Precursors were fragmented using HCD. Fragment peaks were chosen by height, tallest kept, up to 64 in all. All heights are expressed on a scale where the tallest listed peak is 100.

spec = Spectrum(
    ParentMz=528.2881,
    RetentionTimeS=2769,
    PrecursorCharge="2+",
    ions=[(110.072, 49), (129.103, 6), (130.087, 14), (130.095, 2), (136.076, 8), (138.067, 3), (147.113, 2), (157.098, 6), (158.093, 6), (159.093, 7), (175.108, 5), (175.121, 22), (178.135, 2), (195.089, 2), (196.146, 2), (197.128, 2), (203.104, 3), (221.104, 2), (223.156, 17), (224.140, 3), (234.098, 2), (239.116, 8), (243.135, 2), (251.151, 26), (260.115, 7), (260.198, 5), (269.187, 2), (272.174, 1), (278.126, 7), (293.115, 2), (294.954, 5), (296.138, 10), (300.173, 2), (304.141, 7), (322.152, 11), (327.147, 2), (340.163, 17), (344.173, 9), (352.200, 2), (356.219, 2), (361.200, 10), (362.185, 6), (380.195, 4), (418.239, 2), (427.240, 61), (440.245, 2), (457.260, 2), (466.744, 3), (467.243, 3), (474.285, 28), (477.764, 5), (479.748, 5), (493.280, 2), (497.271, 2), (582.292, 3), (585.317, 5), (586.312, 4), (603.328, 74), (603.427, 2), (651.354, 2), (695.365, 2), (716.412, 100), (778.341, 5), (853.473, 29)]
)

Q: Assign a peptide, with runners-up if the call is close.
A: TTHLELWR
How sure: 99%

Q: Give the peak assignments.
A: imm H (110.072); y1-NH3 (158.093); imm W (159.093); a2 (175.108); y1 (175.121); b2 (203.104); internal-TH-H2O (221.104); internal-HL-CO (223.156); internal-TH (239.116); internal-LE (243.135); internal-HL (251.151); internal-LW (300.173); b3-H2O (322.152); b3 (340.163); y2-NH3 (344.173); internal-THL (352.200); internal-LEL (356.219); y2 (361.200); internal-HLE-H2O (362.185); internal-HLE (380.195); y6-H2O++ (418.239); y6++ (427.240); y3-NH3 (457.260); y3 (474.285); y7++ (477.764); internal-HLEL (493.280); b5 (582.292); y4-H2O (585.317); y4 (603.328); y5 (716.412); y6 (853.473)

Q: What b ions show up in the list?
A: b2, b3 and b5.

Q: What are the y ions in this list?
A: y1, y2, y3, y4, y5, y6 and y7.

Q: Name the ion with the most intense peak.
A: The signal at m/z 716.412 corresponds to y5, namely the last 5 residues (LELWR), charge 1+.

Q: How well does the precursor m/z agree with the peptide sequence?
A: Referenced to the computed m/z of 528.2853, the error is +5.4 ppm.